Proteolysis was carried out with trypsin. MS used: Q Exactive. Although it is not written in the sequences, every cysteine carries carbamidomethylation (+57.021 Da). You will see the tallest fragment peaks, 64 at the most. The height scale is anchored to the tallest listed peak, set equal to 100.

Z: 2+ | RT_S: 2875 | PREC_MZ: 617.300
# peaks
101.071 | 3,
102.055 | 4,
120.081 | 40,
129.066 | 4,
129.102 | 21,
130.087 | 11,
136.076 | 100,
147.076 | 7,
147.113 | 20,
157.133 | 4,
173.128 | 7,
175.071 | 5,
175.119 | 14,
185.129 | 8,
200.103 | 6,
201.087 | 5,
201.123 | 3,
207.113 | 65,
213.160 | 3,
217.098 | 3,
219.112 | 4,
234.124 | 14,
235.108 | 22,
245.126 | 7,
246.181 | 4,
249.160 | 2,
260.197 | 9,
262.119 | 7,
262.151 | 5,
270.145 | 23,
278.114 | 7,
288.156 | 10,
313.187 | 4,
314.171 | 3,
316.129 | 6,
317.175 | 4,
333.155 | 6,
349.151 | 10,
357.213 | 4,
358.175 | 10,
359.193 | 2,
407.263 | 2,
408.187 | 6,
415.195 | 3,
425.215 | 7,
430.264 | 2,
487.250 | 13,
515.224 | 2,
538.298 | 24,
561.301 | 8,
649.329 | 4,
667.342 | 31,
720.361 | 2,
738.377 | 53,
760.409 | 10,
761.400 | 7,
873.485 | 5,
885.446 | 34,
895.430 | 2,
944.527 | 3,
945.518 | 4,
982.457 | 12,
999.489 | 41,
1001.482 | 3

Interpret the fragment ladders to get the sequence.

For the precursor at m/z 617.300 in charge state 2+, the neutral mass is 1232.585 Da.

Reading the y ions from the C-terminus, with water plus a proton (19.018) as the start:
y1 175.119: +156.101 = R
y2 262.151: +87.032 = S
y3 425.215: +163.064 = Y
y4 538.298: +113.083 = L/I
y5 667.342: +129.044 = E
y6 738.377: +71.035 = A
y7 885.446: +147.069 = F
y8 999.489: +114.043 = N
Last y ion to whole peptide (MH+): 234.10 = possibly A + Y, or F + S, or H + P (order not shown)

b series read N-terminus first; origin at a proton (1.007):
b2 235.108: +234.101 = possibly A + Y, or F + S, or H + P (order not shown)
b3 349.151: +114.043 = N

Combined: [234.101 Da]NFAELYSR. These steps give only the mass of each gap. I and L are not distinguished.

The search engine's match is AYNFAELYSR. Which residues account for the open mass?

AY weighs 234.100, for the gap of 234.101.
Peptide mass: 1232.583 Da (calculated).

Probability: 99%
Peak identities:
102.055 imm E
120.081 imm F
136.076 imm Y
175.119 y1
201.087 internal-AE
207.113 a2
217.098 b2-H2O
219.112 internal-FA
234.124 internal-NF-CO
235.108 b2
245.126 y2-NH3
262.119 internal-NF
262.151 y2
278.114 internal-YN
314.171 internal-AEL
333.155 internal-NFA
349.151 b3
408.187 y3-NH3
425.215 y3
538.298 y4
649.329 y5-H2O
667.342 y5
720.361 y6-H2O
738.377 y6
885.446 y7
982.457 y8-NH3
999.489 y8
Apparently also in the isolation window: SSLAIAQWEVK (2+), giving y1 147.113, b2 175.071, y2 246.181, b3 288.156, b4 359.193, y4 561.301, y7 873.485